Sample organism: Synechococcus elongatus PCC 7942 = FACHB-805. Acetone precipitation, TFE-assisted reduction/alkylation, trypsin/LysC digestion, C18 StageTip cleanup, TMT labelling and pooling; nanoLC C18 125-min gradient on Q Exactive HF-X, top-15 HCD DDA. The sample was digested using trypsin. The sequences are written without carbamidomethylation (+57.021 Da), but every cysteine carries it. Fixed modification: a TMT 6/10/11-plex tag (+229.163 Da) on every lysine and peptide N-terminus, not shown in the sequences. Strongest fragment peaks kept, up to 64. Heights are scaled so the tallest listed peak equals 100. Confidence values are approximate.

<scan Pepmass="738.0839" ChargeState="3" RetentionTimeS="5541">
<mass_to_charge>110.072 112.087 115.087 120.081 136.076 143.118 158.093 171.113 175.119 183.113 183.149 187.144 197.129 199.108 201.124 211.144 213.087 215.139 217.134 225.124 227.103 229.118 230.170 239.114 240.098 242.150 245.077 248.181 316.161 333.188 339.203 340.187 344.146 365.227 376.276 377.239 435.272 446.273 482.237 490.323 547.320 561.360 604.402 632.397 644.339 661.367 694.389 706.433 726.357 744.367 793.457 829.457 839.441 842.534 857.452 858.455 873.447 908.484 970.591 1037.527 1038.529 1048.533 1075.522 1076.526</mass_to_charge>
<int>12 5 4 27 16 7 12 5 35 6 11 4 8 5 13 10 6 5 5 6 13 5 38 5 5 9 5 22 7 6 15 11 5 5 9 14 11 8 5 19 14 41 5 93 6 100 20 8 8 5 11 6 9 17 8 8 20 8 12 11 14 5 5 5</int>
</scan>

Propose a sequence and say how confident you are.
FLAAPLQLQQPDPELFR, probability 0.99

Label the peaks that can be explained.
- 175.119: y1
- 435.272: y3
- 661.367: y5
- 873.447: y7
- 377.239: b1
- 490.323: b2
- 561.360: b3
- 632.397: b4
- 842.534: b6
- 970.591: b7
- 158.093: y1-NH3
- 644.339: y5-NH3
- 604.402: a4
- 183.149: internal PL-CO
- 199.108: internal PE-CO
- 211.144: internal PL
- 213.087: internal PD
- 227.103: internal PE
- 242.150: internal LQ
- 339.203: internal PLQ
- 340.187: internal PEL
- 112.087: Imm-R-NH3
- 120.081: Imm-F
- 230.170: whole tag

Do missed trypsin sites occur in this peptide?
Missed cleavages: none.

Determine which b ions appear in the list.
b1, b2, b3, b4, b6 and b7.

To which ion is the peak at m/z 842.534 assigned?
The signal at m/z 842.534 corresponds to b6, namely the first 6 residues (FLAAPL), charge 1+.

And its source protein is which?
Biopolymer transport ExbB like protein (Synpcc7942_2429, Q31KG0), residues 75 to 91; number of other genes with the same peptide: 1.